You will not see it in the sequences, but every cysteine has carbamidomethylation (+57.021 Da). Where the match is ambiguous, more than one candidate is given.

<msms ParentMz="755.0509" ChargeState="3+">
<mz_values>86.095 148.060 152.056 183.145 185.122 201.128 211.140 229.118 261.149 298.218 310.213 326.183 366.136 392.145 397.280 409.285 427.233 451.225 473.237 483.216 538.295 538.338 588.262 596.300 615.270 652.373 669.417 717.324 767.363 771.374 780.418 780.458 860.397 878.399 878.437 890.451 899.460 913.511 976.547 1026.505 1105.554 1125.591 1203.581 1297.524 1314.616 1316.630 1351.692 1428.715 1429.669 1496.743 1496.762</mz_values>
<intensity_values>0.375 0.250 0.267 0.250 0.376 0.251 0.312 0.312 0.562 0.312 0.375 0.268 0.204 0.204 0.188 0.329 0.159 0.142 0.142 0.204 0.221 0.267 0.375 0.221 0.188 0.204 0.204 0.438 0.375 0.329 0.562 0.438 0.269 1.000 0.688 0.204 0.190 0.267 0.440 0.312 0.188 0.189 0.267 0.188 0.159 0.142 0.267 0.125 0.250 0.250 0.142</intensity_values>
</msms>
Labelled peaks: 148.060 (y1); 669.417 (y6); 397.280 (b4); 878.399 (b8); 780.458 (y7-H2O); 652.373 (b7-H3PO4); 780.418 (b8-H3PO4); 860.397 (b8-H2O); 976.547 (b10-H3PO4); 310.213 (internal PLV); 392.145 (internal EFD); 473.237 (internal PVEF); 588.262 (internal PVEFD); 86.095 (immonium L/I)
Peptide matches:
1) AILVES[+79.9663]GQPVEFDEPLVVIE, probable
Mods: phosphorylation on S6
Molecular formula: C100H160N21O36P
Precursor mass error: +10.4 ppm
Matched intensity: 34%
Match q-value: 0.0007
Species: Escherichia coli
Observed mass: 2262.131 Da

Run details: Derived from Escherichia coli. Sample details: extract: phosphopeptide enrichment. Enzyme: trypsin. Instrument of acquisition: TripleTOF 5600.